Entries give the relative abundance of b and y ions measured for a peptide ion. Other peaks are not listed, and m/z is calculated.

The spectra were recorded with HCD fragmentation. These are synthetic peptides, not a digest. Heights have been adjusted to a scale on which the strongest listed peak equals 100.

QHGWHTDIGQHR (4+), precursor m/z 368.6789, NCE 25
312.178  100 (y2)
497.258  90 (y4)
305.675  79 (y5²⁺)
175.119  47 (y1)
402.864  28 (y10³⁺)
440.236  28 (y3)
156.593  26 (y2²⁺)
482.241  25 (y8²⁺)
610.342  24 (y5)
516.736  20 (b9²⁺)
448.550  20 (y11³⁺)
321.830  20 (y8³⁺)
249.133  17 (y4²⁺)
431.683  17 (b7²⁺)
725.369  15 (y6)
363.188  12 (y6²⁺)
433.199  7 (b11³⁺)
826.417  6 (y7)
323.146  4 (b3)
220.622  3 (y3²⁺)
266.125  3 (b2)
276.144  2 (y7³⁺)

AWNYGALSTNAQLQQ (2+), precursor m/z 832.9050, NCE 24
147.076  100 (y1)
275.135  60 (y2)
776.373  47 (b7)
663.289  42 (b6)
372.167  39 (b3)
889.437  37 (y8)
1277.591  30 (b12)
1390.675  29 (b13)
1149.532  26 (b11)
1002.521  21 (y9)
802.405  20 (y7)
1518.734  18 (b14)
535.230  17 (b4)
516.278  17 (y4)
388.219  17 (y3)
1130.580  14 (y11)
863.405  11 (b8)
701.358  9 (y6)
1078.495  9 (b10)
592.251  9 (b5)
587.315  8 (y5)

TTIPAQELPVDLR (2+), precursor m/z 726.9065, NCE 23
569.317  100 (y10²⁺)
1137.626  25 (y10)
625.859  15 (y11²⁺)
599.351  11 (y5)
288.203  11 (y2)
841.478  5 (y7)
203.103  4 (b2)
712.435  4 (y6)
969.536  3 (y8)
175.119  3 (y1)
1040.573  3 (y9)
741.378  2 (b7)
316.187  2 (b3)
612.335  2 (b6)
485.272  1 (y8²⁺)
484.277  1 (b5)
403.230  1 (y3)
413.239  1 (b4)